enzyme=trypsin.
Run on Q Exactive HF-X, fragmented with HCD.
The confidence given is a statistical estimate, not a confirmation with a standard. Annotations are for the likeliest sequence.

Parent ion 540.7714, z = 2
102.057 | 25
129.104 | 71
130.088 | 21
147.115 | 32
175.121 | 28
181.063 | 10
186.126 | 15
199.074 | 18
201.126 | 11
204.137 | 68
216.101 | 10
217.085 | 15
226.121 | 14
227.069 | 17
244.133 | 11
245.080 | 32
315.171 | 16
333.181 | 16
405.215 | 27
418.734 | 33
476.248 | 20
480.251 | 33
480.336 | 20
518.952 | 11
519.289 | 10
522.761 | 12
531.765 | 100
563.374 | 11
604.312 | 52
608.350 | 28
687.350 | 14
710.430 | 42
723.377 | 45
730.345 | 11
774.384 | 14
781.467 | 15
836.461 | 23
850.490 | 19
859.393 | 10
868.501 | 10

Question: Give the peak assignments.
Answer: 102.057 [a1] | 129.104 [y1-H2O] | 130.088 [y1-NH3] | 147.115 [y1] | 186.126 [y2-H2O] | 204.137 [y2] | 217.085 [a2] | 227.069 [b2-H2O] | 244.133 [internal-DK] | 245.080 [b2] | 315.171 [y3-H2O] | 333.181 [y3] | 405.215 [internal-KFE] | 418.734 [y7++] | 476.248 [y8++] | 480.251 [y4] | 531.765 [p-H2O++] | 608.350 [y5] | 723.377 [y6] | 730.345 [b6-H2O] | 836.461 [y7] | 859.393 [b7-H2O]

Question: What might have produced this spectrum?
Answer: EDLDKFEGK (confidence 0.99)

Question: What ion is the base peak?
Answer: m/z 531.765 is p-H2O++: the whole peptide after loss of water.

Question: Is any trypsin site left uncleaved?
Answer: 1, located after K5.

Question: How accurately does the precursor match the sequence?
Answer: The error is +13.6 ppm relative to the theoretical m/z of 540.7640.

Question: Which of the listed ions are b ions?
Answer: b2.